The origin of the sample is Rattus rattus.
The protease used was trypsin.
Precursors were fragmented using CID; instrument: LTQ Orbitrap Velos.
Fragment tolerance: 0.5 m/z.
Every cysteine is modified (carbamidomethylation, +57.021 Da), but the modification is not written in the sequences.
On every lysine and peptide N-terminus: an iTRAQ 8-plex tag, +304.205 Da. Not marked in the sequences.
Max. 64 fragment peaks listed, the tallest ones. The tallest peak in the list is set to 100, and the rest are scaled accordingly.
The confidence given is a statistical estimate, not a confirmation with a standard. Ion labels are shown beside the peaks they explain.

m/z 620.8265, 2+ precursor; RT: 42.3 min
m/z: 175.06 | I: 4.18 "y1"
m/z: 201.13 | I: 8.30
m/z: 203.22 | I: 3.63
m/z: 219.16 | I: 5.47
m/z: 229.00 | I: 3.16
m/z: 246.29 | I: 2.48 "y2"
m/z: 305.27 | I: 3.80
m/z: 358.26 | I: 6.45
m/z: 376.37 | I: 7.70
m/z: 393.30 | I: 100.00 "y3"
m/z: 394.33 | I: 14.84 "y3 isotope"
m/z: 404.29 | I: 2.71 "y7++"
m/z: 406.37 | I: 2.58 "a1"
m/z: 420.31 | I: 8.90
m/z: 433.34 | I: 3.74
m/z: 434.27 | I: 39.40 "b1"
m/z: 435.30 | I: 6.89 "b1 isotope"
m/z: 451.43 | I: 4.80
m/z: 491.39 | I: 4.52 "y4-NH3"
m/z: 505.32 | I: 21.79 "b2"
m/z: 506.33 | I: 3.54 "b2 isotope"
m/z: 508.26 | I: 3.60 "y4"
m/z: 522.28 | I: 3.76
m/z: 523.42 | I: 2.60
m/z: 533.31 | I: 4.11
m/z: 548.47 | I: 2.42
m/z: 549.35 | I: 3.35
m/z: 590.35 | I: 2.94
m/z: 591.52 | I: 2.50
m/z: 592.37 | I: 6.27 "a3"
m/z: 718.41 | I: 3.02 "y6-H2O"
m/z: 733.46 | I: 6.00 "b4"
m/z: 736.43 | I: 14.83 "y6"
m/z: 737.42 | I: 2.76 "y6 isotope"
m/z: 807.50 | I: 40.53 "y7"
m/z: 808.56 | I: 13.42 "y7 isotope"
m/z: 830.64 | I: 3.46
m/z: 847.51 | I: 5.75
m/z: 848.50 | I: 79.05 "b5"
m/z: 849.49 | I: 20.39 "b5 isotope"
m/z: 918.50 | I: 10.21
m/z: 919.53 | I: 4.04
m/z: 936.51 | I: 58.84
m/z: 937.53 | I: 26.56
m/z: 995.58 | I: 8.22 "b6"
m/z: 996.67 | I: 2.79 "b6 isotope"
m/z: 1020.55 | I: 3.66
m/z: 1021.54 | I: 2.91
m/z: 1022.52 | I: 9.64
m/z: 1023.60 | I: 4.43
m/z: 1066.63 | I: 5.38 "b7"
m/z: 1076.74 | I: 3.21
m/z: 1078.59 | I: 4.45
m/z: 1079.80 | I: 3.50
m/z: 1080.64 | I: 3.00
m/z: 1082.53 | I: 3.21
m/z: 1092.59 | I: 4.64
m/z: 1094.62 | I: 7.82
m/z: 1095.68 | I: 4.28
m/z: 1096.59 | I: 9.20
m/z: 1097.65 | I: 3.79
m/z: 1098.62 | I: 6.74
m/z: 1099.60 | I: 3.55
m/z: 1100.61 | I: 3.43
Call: EADLDFAR [very high]
Precursor error: -1.4 ppm
Backbone bonds with an ion: 6 of 7
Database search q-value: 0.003
Protein match: Exocyst complex component 4 (Exoc4, Q62824)
Location: 890-897
Measured neutral mass: 1239.638 Da